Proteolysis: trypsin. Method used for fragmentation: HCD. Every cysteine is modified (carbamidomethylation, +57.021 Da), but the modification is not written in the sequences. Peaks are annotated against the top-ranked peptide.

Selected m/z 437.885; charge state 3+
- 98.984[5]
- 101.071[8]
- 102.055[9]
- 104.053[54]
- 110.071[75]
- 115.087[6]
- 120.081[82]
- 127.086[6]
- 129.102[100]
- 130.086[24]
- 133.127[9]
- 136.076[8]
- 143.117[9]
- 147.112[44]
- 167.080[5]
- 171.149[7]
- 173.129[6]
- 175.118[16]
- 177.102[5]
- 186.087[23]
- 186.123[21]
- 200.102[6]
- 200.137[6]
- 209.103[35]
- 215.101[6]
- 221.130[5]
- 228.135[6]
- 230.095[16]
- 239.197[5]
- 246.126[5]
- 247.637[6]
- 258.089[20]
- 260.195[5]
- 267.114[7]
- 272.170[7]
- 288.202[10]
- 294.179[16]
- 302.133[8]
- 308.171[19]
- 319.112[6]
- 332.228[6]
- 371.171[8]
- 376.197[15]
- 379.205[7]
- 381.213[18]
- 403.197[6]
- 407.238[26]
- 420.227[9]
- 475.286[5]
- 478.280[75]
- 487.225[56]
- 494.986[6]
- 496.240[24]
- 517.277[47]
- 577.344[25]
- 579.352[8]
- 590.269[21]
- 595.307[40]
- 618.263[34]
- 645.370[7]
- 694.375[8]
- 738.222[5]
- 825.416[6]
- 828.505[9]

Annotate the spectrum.
y1 (147.112), y2 (294.179), y3 (381.213), y4 (496.240), y5 (595.307), y6 (694.375), y7 (825.416), b4 (487.225), b5 (618.263), y1-H2O (129.102), y1-NH3 (130.086), a5 (590.269), int. VDS (302.133), imm. Q (101.071), imm. M (104.053), imm. F (120.081)

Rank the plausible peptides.
#1 RDSQMVVDSFK (near certain, 99%)

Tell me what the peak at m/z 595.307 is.
The annotation at m/z 595.307 is y5, which stands for the last 5 residues (VDSFK), charge 1+.